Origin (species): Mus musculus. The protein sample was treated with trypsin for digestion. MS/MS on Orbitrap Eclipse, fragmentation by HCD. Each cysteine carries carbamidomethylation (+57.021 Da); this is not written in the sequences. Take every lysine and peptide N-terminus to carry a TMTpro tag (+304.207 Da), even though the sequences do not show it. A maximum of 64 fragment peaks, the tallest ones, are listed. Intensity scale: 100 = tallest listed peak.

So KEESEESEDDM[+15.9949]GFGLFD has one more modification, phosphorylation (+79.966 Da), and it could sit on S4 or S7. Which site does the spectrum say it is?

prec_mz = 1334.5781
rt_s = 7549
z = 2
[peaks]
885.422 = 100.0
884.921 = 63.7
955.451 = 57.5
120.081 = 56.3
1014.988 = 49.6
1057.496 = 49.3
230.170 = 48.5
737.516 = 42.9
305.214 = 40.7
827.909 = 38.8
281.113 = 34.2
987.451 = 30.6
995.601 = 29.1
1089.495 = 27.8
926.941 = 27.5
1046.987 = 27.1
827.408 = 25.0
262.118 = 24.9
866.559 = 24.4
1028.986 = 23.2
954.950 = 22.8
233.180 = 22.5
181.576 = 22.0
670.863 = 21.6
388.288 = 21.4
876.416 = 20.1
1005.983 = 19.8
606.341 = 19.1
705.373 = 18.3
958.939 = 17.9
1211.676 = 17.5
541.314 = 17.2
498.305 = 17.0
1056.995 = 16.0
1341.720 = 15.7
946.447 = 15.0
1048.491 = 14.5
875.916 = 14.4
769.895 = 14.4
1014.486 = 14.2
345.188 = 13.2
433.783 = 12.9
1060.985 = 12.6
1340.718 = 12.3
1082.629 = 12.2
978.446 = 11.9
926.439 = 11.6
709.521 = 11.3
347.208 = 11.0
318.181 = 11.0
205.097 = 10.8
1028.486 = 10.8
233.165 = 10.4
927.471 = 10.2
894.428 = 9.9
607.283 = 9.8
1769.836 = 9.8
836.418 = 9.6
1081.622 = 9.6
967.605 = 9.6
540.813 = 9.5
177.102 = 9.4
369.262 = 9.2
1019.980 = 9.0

S7 accounts for b4 at 1082.629, b5 at 1211.676 and b6 at 1340.718, which S4 cannot do. S7 bears the modification, and the peptide is KEESEES[+79.9663]EDDM[+15.9949]GFGLFD.

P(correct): 99%
Peak identities: immonium F 120.081, int. GFG 262.118, y2 281.113, tag ion 305.214, int. FGL 318.181, a1 709.521, b1 737.516, b8-H3PO4^2 769.895, b9-H3PO4^2 827.408, b9-H3PO4^2 isotope 827.909, b2 866.559, b10-H3PO4^2 884.921, b10-H3PO4^2 isotope 885.422, a3 967.605, b3 995.601, b4 1082.629, b5 1211.676, b6 1340.718, b6 isotope 1341.720